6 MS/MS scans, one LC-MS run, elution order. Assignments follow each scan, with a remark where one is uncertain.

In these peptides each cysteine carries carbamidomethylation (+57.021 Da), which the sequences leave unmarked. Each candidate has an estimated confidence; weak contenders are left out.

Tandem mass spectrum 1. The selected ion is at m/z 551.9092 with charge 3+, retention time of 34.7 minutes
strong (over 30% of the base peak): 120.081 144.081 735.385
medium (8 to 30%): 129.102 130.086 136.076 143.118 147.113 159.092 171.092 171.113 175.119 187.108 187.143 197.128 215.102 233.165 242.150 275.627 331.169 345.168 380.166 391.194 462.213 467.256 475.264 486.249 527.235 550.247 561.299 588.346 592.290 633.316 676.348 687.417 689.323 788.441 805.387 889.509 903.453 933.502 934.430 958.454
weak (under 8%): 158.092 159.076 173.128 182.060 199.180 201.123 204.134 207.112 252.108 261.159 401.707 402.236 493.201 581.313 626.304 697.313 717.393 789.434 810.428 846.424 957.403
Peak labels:
m/z 120.081: Imm-F
m/z 158.092: y1-NH3
m/z 175.119: y1
m/z 252.108: b2
m/z 275.627: y4(2+)
m/z 380.166: b3
m/z 486.249: y4-CH4SO
m/z 527.235: b4
m/z 550.247: y4
m/z 626.304: b5
m/z 633.316: y5-CH4SO
m/z 697.313: y5
m/z 957.403: b8
Top hit: HNQFVDTDFPM[Oxidation]MR, probability 0.55; else HNQFVDTDFPMM[Oxidation]R, probability 0.45
The doubt is over which residue is modified.

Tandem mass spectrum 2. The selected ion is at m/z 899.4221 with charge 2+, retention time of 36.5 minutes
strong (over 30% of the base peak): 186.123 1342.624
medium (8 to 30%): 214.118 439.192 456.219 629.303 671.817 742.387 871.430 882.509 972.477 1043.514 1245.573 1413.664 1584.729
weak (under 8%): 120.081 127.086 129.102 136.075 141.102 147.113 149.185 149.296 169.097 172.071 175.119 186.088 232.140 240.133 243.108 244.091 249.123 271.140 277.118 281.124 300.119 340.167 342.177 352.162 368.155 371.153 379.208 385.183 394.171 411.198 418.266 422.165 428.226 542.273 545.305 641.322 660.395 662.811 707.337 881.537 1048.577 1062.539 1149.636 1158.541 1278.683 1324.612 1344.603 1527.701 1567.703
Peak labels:
m/z 120.081: Imm-F
m/z 136.075: Imm-Y
m/z 141.102: internal AP-CO
m/z 169.097: internal AP
m/z 172.071: internal GN
m/z 175.119: y1
m/z 186.088: internal NA
m/z 186.123: a2
m/z 214.118: b2
m/z 232.140: y2
m/z 243.108: internal GNA
m/z 271.140: b3
m/z 300.119: internal PSD
m/z 342.177: internal VGNA
m/z 368.155: b4-NH3
m/z 371.153: internal APSD
m/z 379.208: y3
m/z 385.183: b4
m/z 428.226: a5
m/z 439.192: b5-NH3
m/z 456.219: b5
m/z 542.273: y4
m/z 629.303: y5
m/z 662.811: y12-H2O(2+)
m/z 671.817: y12(2+)
m/z 707.337: y13(2+)
m/z 742.387: y6
m/z 871.430: y7
m/z 972.477: y8
m/z 1043.514: y9
m/z 1158.541: y10
m/z 1245.573: y11
m/z 1324.612: y12-H2O
m/z 1342.624: y12
m/z 1413.664: y13
m/z 1527.701: y14
m/z 1567.703: y15-NH3
m/z 1584.729: y15
Top hit: NVGNAPSDATELSYFGR, probability 0.99

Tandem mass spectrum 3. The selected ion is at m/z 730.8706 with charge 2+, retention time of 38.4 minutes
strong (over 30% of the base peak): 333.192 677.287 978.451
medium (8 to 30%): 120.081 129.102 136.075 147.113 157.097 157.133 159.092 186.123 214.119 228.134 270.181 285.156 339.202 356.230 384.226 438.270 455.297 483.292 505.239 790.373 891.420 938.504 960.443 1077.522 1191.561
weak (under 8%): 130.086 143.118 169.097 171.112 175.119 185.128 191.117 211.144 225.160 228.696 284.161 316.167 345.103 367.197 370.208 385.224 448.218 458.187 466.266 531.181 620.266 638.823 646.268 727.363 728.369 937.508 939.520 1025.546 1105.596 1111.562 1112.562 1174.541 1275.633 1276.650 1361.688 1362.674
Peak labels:
m/z 129.102: a2
m/z 130.086: y1-NH3
m/z 143.118: internal GL-CO
m/z 147.113: y1
m/z 157.097: b2
m/z 159.092: Imm-W
m/z 171.112: internal GL
m/z 186.123: internal NV-CO
m/z 214.119: internal NV
m/z 228.134: internal LN
m/z 270.181: b3
m/z 285.156: internal GLN
m/z 316.167: y2-NH3
m/z 333.192: y2
m/z 345.103: internal GDGD
m/z 356.230: a4
m/z 367.197: b4-NH3
m/z 384.226: b4
m/z 448.218: y3
m/z 455.297: a5
m/z 466.266: b5-NH3
m/z 483.292: b5
m/z 505.239: y4
m/z 620.266: y5
m/z 677.287: y6
m/z 790.373: y7
m/z 891.420: y8
m/z 960.443: y9-H2O
m/z 978.451: y9
m/z 1077.522: y10
m/z 1174.541: y11-NH3
m/z 1191.561: y11
Top hit: VGLNVSTIGDGDWK, probability 0.99

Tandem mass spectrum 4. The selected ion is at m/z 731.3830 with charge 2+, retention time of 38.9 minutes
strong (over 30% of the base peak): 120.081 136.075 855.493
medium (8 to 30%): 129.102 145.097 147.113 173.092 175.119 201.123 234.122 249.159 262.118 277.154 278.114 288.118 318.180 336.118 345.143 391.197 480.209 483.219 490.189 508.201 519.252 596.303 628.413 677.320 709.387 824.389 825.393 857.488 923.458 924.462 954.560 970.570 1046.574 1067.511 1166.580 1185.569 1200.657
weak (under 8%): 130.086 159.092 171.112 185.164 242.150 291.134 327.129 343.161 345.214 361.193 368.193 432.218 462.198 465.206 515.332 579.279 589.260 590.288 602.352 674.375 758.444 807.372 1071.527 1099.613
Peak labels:
m/z 129.102: y1-H2O
m/z 130.086: y1-NH3
m/z 136.075: Imm-Y
m/z 145.097: a2
m/z 147.113: y1
m/z 173.092: b2
m/z 288.118: b3
m/z 327.129: b4-H2O
m/z 336.118: internal DGY
m/z 343.161: internal NDI
m/z 345.143: b4
m/z 368.193: internal PGVN
m/z 480.209: a5
m/z 483.219: internal PGVND
m/z 490.189: b5-H2O
m/z 508.201: b5
m/z 589.260: b6-H2O
m/z 596.303: internal PGVNDI
m/z 602.352: y5
m/z 758.444: y7
m/z 855.493: y8
m/z 954.560: y9
m/z 1099.613: y10-H2O
Top hit: TADGYVPGVNDIIK, probability 0.50; else TADGYVPGVNDILK, probability 0.50
Leucine and isoleucine cannot be told apart here.

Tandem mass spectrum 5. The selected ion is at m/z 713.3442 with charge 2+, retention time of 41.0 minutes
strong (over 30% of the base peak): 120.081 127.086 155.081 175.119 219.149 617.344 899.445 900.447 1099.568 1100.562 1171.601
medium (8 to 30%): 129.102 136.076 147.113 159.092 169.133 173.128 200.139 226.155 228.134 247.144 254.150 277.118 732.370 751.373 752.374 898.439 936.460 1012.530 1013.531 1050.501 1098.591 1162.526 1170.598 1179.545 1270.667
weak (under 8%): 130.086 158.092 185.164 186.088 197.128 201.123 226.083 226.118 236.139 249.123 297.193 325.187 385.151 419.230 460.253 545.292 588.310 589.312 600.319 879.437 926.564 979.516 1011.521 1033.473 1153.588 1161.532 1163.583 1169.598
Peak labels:
m/z 120.081: Imm-F
m/z 158.092: y1-NH3
m/z 175.119: y1
m/z 219.149: a2
m/z 247.144: b2
m/z 600.319: y5-NH3
m/z 617.344: y5
m/z 732.370: y6
m/z 879.437: y7
m/z 936.460: y8
m/z 1033.473: y9-NH3
m/z 1050.501: y9
m/z 1161.532: y10-H2O
m/z 1162.526: y10-NH3
m/z 1179.545: y10
Top hit: VFENGFDPMTLR, probability 0.99

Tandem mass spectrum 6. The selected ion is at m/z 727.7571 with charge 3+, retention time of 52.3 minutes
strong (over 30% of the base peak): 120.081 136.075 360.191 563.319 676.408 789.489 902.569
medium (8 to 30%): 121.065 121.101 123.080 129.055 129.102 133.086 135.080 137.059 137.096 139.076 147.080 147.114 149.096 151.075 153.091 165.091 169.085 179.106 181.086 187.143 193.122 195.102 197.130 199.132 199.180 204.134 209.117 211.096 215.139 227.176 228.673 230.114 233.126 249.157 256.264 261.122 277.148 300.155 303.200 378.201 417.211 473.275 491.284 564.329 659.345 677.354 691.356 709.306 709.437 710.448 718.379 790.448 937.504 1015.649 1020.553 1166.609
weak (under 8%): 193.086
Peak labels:
m/z 120.081: Imm-F
m/z 129.102: y1-H2O
m/z 136.075: Imm-Y
m/z 147.114: y1
m/z 187.143: a2
m/z 197.130: b2-H2O
m/z 199.180: internal IL-CO
m/z 204.134: y2
m/z 215.139: b2
m/z 227.176: internal IL
m/z 230.114: internal TQ
m/z 261.122: internal PY
m/z 300.155: internal IGE
m/z 303.200: y3
m/z 360.191: b3-H2O
m/z 378.201: b3
m/z 417.211: internal PYVG
m/z 473.275: b4-H2O
m/z 491.284: b4
m/z 563.319: y5
m/z 659.345: b6-H2O
m/z 676.408: y6
m/z 677.354: b6
m/z 789.489: y7
m/z 790.448: b7
m/z 902.569: y8
m/z 937.504: b8
m/z 1015.649: y9
m/z 1020.553: b9-H2O
m/z 1166.609: b10
Top hit: ITYIGEIFTQILLLPYVGK, probability 0.99

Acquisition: The proteins were cleaved with trypsin. Peptides were fragmented with HCD and the spectra were recorded on Q Exactive HF.